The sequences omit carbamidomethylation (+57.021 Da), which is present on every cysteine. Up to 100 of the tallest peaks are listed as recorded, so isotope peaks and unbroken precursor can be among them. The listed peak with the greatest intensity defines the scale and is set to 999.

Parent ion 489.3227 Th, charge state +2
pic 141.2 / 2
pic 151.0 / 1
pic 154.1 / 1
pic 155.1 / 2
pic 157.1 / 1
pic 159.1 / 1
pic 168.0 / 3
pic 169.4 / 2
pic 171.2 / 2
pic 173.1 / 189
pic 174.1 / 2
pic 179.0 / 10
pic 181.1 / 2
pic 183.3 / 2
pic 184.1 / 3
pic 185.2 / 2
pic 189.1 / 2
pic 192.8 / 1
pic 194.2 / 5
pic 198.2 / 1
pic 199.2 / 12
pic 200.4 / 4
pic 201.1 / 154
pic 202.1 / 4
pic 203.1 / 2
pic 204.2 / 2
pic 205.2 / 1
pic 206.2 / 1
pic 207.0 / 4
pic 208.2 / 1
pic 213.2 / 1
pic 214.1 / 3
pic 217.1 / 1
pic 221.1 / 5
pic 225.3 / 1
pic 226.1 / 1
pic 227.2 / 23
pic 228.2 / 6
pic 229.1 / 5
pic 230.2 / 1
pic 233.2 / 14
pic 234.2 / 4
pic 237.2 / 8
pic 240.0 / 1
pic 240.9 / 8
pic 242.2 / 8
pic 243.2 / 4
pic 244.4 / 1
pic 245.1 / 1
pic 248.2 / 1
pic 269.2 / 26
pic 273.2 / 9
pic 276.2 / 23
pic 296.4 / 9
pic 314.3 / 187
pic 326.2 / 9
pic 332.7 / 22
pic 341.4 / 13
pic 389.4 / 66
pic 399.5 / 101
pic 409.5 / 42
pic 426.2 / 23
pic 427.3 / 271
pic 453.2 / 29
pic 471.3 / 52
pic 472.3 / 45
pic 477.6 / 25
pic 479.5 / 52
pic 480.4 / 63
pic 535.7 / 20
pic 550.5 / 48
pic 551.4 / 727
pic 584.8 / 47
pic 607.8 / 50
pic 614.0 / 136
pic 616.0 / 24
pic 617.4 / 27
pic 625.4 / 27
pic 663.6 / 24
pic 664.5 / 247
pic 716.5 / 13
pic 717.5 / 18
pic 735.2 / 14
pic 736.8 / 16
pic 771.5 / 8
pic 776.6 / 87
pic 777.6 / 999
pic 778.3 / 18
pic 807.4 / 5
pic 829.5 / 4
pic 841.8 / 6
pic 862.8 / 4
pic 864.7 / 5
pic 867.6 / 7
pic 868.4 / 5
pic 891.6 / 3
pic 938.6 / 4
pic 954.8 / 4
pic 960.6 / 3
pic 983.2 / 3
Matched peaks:
551.4 → y5
276.2 → y5++
664.5 → y6
777.6 → y7
389.4 → y7++
201.1 → b2
314.3 → b3
427.3 → b4
409.5 → b4-H2O
173.1 → a2
480.4 → precursor-H2O++
Ranked matches:
1. TVILPIVGR[+10.0083], 0.99
Molecular formula: C39[13C]6H82N8[15N]4O11 | Calculated monoisotopic mass: 976.6309 Da | Error: -0.0 ppm | Explained intensity: 71% | Bonds covered: 3 of 8 | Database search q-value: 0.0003 | Protein's organism: Staphylococcus aureus | Neutral mass: 976.631 Da | Order not shown by the fragments: T1-V2, P5-R9

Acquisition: Species of origin: Staphylococcus aureus subsp. aureus str. Newman. The digesting enzyme was trypsin. Fragment m/z values are accurate only to about 0.5.